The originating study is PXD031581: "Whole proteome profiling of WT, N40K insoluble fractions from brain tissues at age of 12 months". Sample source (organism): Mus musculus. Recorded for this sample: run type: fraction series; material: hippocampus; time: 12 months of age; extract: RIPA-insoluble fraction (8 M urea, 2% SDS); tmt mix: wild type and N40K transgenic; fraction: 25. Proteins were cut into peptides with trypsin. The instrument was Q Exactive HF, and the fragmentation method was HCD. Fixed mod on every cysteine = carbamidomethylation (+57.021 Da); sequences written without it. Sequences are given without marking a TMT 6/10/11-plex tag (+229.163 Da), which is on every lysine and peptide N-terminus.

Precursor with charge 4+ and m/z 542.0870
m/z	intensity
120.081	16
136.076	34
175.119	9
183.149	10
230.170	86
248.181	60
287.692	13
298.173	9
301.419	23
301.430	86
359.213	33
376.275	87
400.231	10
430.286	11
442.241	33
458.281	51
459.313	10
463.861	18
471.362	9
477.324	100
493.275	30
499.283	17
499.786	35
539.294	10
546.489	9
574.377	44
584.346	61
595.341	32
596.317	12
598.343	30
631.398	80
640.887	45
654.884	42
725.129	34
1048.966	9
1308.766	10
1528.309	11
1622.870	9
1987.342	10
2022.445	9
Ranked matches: {"EVHYARPIIILGPTK": 0.99}
Modifications: only the fixed ones; Formula: C96[13C]8H171N23[15N]2O24; Monoisotopic mass: 2164.3138 Da; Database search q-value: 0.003; Source protein: Disks large homolog 4 (Dlg4, Q62108); Organism: Mus musculus
Assigned peaks:
| m/z | ion |
|---|---|
| 376.275 | y_1 |
| 477.324 | y_2 |
| 574.377 | y_3 |
| 287.692 | y_3²⁺ |
| 631.398 | y_4 |
| 359.213 | b_1 |
| 458.281 | b_2 |
| 595.341 | b_3 |
| 298.173 | b_3²⁺ |
| 493.275 | b_6²⁺ |
| 598.343 | b_8²⁺ |
| 1308.766 | b_9 |
| 654.884 | b_9²⁺ |
| 459.313 | y_2-H2O |
| 430.286 | a_2 |
| 136.076 | imm(Y) |
| 230.170 | cleaved tag |